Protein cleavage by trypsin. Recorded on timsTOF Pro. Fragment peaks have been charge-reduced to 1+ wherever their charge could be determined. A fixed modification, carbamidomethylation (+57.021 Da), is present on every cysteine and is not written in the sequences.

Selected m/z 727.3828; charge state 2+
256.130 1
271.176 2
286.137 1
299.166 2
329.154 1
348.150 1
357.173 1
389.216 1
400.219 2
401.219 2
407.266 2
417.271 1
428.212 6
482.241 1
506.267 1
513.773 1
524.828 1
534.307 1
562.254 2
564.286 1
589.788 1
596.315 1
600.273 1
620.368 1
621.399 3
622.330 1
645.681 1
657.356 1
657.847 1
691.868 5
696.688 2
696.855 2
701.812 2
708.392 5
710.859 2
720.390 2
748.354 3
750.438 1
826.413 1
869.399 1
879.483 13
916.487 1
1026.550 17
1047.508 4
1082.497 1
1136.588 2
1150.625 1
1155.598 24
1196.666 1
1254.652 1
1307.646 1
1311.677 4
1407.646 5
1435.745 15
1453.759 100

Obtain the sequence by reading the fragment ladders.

The neutral mass calculated from the precursor m/z 727.3828 and charge 2+ is 1452.751 Da.

y series, C-terminal end first, starting from the mass of water plus a proton (19.018):
y? 407.266: +388.248 = an open gap
y? 621.399: +214.133 = a gap (could be L/I + T, in either order)
y? 750.438: +129.039 = E
y? 879.483: +129.045 = E
y? 1026.550: +147.067 = F
y? 1155.598: +129.048 = E
y? 1254.652: +99.054 = V
y? 1311.677: +57.025 = G
Remainder from the last y ion to MH+: 142.08 = a mass that would fit A + A

Reading the b ions from the N-terminus, with a proton (1.007) as the start:
b? 299.166: +298.159 = an open gap
b? 428.212: +129.046 = E
b? 1047.508: +619.296 = an open gap
b? 1307.646: +260.138 = a gap (could be F + L/I, or L/I + M(+15.99), in either order)
Delta mass, final b ion to full peptide (MH+ minus water): 128.10 = K

The steps fix {142.08}GVEFEE{214.133}{260.138}K, where a mass stands for residues that they leave open.

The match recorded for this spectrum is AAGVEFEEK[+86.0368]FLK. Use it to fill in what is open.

- AA: calculated 142.074, observed 142.08
- K[+86.0368]: calculated 214.132, observed 214.133
- FL: calculated 260.152, observed 260.138
The peptide's calculated mass is 1452.750 Da.

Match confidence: 0.90
Marked peaks:
271.176,a4+
286.137,internal GVE
299.166,b4+
357.173,internal AGVE
400.219,a5+
407.266,y3+
428.212,b5+
513.773,y7++
621.399,y4+
691.868,y11++
750.438,y5+
879.483,y6+
1026.550,y7+
1047.508,b9+
1155.598,y8+
1254.652,y9+
1307.646,b11+
1311.677,y10+
1453.759,precursor+